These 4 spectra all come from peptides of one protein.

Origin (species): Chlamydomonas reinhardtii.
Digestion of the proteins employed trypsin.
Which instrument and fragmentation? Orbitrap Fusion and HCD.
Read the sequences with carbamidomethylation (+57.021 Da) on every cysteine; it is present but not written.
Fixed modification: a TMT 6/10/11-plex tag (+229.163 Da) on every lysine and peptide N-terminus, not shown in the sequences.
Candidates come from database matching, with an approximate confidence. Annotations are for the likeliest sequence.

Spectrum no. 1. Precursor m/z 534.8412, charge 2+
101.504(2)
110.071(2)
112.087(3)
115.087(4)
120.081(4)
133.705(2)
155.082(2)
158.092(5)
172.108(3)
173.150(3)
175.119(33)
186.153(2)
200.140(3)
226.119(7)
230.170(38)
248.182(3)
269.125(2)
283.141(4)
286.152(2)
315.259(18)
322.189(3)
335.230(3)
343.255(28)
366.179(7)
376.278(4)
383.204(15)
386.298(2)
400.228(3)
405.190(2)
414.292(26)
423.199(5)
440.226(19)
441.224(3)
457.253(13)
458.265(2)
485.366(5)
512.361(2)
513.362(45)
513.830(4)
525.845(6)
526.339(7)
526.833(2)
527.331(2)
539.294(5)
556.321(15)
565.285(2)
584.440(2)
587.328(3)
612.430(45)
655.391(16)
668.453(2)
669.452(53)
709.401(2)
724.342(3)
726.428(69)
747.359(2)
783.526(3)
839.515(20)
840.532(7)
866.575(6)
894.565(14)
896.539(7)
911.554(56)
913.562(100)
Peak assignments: 112.087 [imm R-NH3], 155.082 [int(GP)], 158.092 [y1-NH3], 175.119 [y1], 226.119 [int(PQ)], 230.170 [cleaved tag], 283.141 [int(GPQ)], 286.152 [y2-NH3], 315.259 [a1], 343.255 [b1], 383.204 [y3-NH3], 386.298 [a2], 400.228 [y3], 414.292 [b2], 440.226 [y4-NH3], 457.253 [y4], 485.366 [a3], 513.362 [b3], 539.294 [y5-NH3], 556.321 [y5], 612.430 [b4], 655.391 [y6], 669.452 [b5], 709.401 [y7-NH3], 726.428 [y7], 894.565 [b7]
Candidate peptides: {"IAVVGPQR": "99%"}

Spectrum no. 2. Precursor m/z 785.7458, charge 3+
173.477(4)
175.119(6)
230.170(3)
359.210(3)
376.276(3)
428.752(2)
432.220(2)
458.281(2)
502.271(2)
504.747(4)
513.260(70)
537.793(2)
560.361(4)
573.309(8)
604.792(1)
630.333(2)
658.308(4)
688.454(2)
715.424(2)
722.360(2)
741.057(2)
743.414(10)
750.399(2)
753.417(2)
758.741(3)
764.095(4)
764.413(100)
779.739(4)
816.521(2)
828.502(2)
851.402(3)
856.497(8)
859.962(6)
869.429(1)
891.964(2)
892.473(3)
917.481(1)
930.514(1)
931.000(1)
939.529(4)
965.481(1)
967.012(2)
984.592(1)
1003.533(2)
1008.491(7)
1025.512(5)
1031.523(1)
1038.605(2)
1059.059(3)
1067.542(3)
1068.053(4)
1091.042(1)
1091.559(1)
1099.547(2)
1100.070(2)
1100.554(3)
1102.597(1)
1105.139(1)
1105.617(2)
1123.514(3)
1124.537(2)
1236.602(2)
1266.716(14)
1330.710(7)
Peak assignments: 175.119 [y1], 230.170 [cleaved tag], 359.210 [b1], 432.220 [y3], 458.281 [b2], 504.747 [y8-NH3 2+], 513.260 [y8 2+], 573.309 [b3], 630.333 [b4], 658.308 [y5], 715.424 [a5], 722.360 [int(PNRPEQ)], 743.414 [b5], 764.413 [precursor-CH4SO 3+], 779.739 [precursor-H2O 3+], 828.502 [a6], 856.497 [b6], 859.962 [y15-CH4SO 2+], 891.964 [y15 2+], 892.473 [y15 2+ iso1], 939.529 [b7-CH4SO], 1003.533 [b7], 1008.491 [y8-NH3], 1025.512 [y8], 1038.605 [b8-CH4SO], 1102.597 [b8], 1123.514 [y9-NH3], 1236.602 [y10-NH3], 1266.716 [b10-CH4SO], 1330.710 [b10]
Candidate peptides: {"EVDGLLM(ox)VIDPNRPEQER": "99%"}

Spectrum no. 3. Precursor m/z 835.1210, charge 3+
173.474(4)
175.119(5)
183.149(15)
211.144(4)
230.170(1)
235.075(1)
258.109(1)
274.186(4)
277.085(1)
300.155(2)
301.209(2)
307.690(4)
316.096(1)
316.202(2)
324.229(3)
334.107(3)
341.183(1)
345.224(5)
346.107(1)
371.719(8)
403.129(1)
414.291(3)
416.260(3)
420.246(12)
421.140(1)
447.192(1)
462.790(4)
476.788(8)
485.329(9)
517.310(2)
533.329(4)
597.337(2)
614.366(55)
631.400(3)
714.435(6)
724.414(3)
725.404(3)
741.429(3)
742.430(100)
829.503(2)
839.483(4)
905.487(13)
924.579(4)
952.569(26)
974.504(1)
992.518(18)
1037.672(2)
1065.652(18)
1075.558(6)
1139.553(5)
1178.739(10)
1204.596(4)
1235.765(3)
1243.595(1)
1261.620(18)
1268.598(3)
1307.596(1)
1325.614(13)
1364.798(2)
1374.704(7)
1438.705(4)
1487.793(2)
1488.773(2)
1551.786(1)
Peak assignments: 175.119 [y1], 183.149 [int(PI-CO)], 211.144 [int(PI)], 230.170 [cleaved tag], 235.075 [int(M(ox)S)], 258.109 [int(EQ)], 274.186 [y2], 277.085 [int(EM(ox))], 300.155 [int(LGE)], 301.209 [b1], 307.690 [y6 2+], 316.096 [int(GEM(ox)-H2O)], 324.229 [int(PIL)], 334.107 [int(GEM(ox))], 341.183 [int(PTAA)], 345.224 [y3], 371.719 [y7 2+], 414.291 [b2], 416.260 [y4], 421.140 [int(GEM(ox)S)], 447.192 [int(LGEM(ox))], 485.329 [b3], 517.310 [y5], 597.337 [y6-NH3], 614.366 [b4], 714.435 [a5], 724.414 [b5-H2O], 725.404 [b5-NH3], 742.430 [b5], 839.483 [b6], 905.487 [y8], 924.579 [a7], 952.569 [b7], 974.504 [y9-H2O], 992.518 [y9], 1065.652 [b8], 1075.558 [y10-CH4SO], 1139.553 [y10], 1178.739 [b9], 1204.596 [y11-CH4SO], 1235.765 [b10], 1261.620 [y12-CH4SO], 1268.598 [y11], 1307.596 [y12-H2O], 1325.614 [y12], 1364.798 [b11], 1374.704 [y13-CH4SO], 1438.705 [y13], 1487.793 [y14-CH4SO], 1551.786 [y14]
Candidate peptides: {"ALAEQPILLGEM(ox)SYQPTAAVR": "99%"}

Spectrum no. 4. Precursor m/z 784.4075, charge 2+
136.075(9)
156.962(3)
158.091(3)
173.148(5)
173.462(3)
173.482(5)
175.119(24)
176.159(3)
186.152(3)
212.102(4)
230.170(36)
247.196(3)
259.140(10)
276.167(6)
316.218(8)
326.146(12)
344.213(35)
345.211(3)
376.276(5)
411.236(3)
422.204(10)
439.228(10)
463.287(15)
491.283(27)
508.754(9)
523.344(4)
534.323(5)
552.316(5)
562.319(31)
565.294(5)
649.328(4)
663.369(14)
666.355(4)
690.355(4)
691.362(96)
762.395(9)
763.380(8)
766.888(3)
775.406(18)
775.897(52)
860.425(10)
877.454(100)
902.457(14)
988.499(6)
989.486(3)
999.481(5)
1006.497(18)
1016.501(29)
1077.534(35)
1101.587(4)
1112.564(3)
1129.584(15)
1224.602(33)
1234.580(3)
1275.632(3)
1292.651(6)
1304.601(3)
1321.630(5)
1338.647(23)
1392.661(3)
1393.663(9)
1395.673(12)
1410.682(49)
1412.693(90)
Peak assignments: 136.075 [imm Y], 158.091 [y1-NH3], 175.119 [y1], 212.102 [int(PN)], 230.170 [cleaved tag], 259.140 [y2-NH3], 276.167 [y2], 316.218 [a1], 326.146 [int(PNN)], 344.213 [b1], 422.204 [y3-NH3], 439.228 [y3], 463.287 [a2], 491.283 [b2], 534.323 [a3], 552.316 [y4], 562.319 [b3], 649.328 [y5-NH3], 663.369 [a4], 666.355 [y5], 691.362 [b4], 762.395 [y6-H2O], 763.380 [y6-NH3], 775.406 [precursor-H2O 2+], 775.897 [precursor-NH3 2+], 860.425 [y7-NH3], 877.454 [y7], 902.457 [b6], 988.499 [a7], 999.481 [b7-NH3], 1006.497 [y8], 1016.501 [b7], 1077.534 [y9], 1101.587 [a8], 1112.564 [b8-NH3], 1129.584 [b8], 1224.602 [y10], 1275.632 [b9-NH3], 1292.651 [b9]
Candidate peptides: {"NFAEPNNLYTR": "99%"}

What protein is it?
Intraflagellar transport protein 22 (FAP9, A8HME3).

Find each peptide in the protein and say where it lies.
IAVVGPQR (8-15), ALAEQPILLGEMSYQPTAAVR (24-44), EVDGLLMVIDPNRPEQER (80-97), NFAEPNNLYTR (105-115).

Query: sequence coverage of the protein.
They cover 58 of 192 residues (30%).